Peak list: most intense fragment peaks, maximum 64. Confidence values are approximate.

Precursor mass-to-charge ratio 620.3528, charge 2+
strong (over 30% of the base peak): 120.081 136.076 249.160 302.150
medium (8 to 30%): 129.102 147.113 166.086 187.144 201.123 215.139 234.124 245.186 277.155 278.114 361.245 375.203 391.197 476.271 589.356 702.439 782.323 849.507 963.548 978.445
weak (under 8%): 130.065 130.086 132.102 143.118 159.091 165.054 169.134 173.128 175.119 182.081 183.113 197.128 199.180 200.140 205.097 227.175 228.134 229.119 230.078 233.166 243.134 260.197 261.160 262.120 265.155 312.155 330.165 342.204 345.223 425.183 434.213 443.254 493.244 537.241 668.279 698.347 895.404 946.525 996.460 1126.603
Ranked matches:
  IYNFLLDTLK, 0.99
Modified residues: none | Chemical formula: C60H94N12O16 | Mass error: -0.0 ppm | Matched intensity: 73% | Cleavages seen: 9 of 9 | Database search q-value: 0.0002 | Precursor neutral mass: 1238.691 Da | Order not fixed by the main ion series: none
Peak annotations: {"120.081": "imm(F)", "129.102": "y(1)-H2O", "130.086": "y(1)-NH3", "136.076": "imm(Y)", "147.113": "y(1)", "187.144": "internal TL-CO", "197.128": "internal TL-H2O", "199.180": "internal LL-CO", "201.123": "internal LD-CO", "215.139": "internal TL", "227.175": "internal LL", "229.119": "internal LD", "233.166": "internal FL-CO", "234.124": "internal NF-CO", "249.160": "a(2)", "260.197": "y(2)", "261.160": "internal FL", "262.120": "internal NF", "277.155": "b(2)", "278.114": "internal YN", "312.155": "internal LDT-H2O", "330.165": "internal LDT", "342.204": "internal LLD", "361.245": "y(3)", "375.203": "internal NFL", "391.197": "b(3)", "425.183": "internal YNF", "476.271": "y(4)", "589.356": "y(5)", "702.439": "y(6)", "849.507": "y(7)", "946.525": "y(8)-NH3", "963.548": "y(8)", "1126.603": "y(9)"}

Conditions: Sample from Mus musculus. The protein sample was treated with trypsin for digestion. Run on Q Exactive HF, fragmented with HCD.